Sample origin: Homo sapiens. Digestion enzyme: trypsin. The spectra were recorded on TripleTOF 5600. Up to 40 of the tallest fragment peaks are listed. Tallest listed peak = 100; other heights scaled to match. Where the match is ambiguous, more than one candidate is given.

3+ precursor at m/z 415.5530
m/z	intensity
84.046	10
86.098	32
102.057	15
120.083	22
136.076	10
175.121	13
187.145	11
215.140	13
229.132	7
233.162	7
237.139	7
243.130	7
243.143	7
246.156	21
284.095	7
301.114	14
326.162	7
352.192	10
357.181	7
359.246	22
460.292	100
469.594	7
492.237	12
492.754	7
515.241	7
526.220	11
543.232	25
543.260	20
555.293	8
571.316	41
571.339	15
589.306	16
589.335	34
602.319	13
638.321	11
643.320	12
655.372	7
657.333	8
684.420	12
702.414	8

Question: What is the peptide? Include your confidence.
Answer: LENGEIETIAR [very high]

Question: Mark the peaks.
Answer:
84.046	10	imm E-H2O
86.098	32	imm L/I
102.057	15	imm E
120.083	22	?
136.076	10	?
175.121	13	y(1)
187.145	11	?
215.140	13	a(2)
229.132	7	y(2)-NH3
233.162	7	?
237.139	7	?
243.130	7	b(2)
243.143	7	?
246.156	21	y(2)
284.095	7	?
301.114	14	?
326.162	7	?
352.192	10	?
357.181	7	b(3)
359.246	22	y(3)
460.292	100	y(4)
469.594	7	?
492.237	12	?
492.754	7	y(9)-H2O²⁺
515.241	7	?
526.220	11	b(5)-NH3
543.232	25	b(5)
543.260	20	?
555.293	8	?
571.316	41	y(5)-H2O
571.339	15	?
589.306	16	?
589.335	34	y(5)
602.319	13	?
638.321	11	b(6)-H2O
643.320	12	?
655.372	7	?
657.333	8	?
684.420	12	y(6)-H2O
702.414	8	y(6)